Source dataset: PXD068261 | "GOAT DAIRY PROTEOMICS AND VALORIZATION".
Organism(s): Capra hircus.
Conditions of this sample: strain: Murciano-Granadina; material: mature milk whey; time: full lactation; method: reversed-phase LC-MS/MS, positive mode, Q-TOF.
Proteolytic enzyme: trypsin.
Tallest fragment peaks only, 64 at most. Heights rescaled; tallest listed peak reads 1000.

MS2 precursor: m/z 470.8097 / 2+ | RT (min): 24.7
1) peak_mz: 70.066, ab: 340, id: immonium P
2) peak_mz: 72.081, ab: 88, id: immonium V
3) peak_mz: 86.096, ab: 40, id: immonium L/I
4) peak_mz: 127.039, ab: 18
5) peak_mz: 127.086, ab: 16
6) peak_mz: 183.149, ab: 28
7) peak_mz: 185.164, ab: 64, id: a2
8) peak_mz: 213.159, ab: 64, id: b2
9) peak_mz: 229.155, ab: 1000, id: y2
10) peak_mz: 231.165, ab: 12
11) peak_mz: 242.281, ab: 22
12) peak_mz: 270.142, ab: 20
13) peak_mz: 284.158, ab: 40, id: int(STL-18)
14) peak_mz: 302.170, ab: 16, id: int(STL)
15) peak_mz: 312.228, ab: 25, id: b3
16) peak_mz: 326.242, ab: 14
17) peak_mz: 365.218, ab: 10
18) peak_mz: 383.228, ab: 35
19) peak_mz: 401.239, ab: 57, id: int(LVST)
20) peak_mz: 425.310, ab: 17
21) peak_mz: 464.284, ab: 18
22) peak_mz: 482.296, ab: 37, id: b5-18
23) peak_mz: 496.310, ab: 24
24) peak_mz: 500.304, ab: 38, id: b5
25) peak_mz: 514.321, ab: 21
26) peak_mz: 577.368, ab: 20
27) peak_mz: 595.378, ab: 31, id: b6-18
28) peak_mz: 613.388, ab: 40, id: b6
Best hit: VLVSTLVPL
Conf.: 0.99
Mods: none; Elemental formula: C45H81N9O12; Error: +4.6 ppm; Backbone bonds with an ion: 5 of 8; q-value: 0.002; Precursor neutral mass: 939.605 Da; Peptide ends: one end was not made by the enzyme